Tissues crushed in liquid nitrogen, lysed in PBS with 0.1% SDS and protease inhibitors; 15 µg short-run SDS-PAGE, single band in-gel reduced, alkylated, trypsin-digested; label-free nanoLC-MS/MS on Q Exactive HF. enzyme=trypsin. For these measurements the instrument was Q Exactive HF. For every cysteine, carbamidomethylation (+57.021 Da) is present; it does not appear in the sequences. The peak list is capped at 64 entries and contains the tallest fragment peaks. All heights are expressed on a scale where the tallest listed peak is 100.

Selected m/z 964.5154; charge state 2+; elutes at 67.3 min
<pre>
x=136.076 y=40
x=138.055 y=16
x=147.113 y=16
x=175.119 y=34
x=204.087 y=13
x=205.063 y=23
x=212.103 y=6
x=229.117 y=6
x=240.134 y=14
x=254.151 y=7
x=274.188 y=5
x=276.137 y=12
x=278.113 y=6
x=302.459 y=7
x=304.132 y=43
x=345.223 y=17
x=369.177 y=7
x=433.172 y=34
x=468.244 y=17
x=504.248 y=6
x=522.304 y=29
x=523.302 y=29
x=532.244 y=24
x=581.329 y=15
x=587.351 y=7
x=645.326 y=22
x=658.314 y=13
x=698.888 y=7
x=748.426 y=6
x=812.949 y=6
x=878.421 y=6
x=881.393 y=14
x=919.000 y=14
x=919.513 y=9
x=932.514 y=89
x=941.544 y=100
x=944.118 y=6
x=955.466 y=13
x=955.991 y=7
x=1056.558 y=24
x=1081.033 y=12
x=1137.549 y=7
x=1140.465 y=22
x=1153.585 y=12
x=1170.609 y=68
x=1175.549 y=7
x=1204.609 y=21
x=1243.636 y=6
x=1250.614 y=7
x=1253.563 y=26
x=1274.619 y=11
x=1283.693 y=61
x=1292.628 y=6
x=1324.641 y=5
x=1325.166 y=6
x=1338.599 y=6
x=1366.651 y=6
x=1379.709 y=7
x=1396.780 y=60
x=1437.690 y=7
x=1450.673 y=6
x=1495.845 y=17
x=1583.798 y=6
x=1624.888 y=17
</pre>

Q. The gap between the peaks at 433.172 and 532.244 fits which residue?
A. It works out to 99.072, which fits valine (V) (residue mass 99.068).

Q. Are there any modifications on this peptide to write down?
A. Yes: oxidation on M1.

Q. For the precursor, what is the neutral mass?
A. Neutral mass = 2 × (m/z − 1.00728) = 1927.016 Da.

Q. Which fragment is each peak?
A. 175.119 [y1], 345.223 [y3], 587.351 [y5], 941.544 [y8], 1056.558 [y9], 1170.609 [y10], 1283.693 [y11], 1396.780 [y12], 698.888 [y12++], 1495.845 [y13], 748.426 [y13++], 1624.888 [y14], 812.949 [y14++], 205.063 [b2], 304.132 [b3], 433.172 [b4], 532.244 [b5], 645.326 [b6], 1583.798 [b14], 1153.585 [y10-NH3], 240.134 [b3-CH4SO], 369.177 [b4-CH4SO], 468.244 [b5-CH4SO], 581.329 [b6-CH4SO], 1324.641 [b12-NH3], 276.137 [a3], 504.248 [a5], 932.514 [parent-CH4SO++], 955.991 [parent-NH3++], 229.117 [internal VE]

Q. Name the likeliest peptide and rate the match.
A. M(ox)GVEVLINDPEKLEGIR
Confidence: 0.99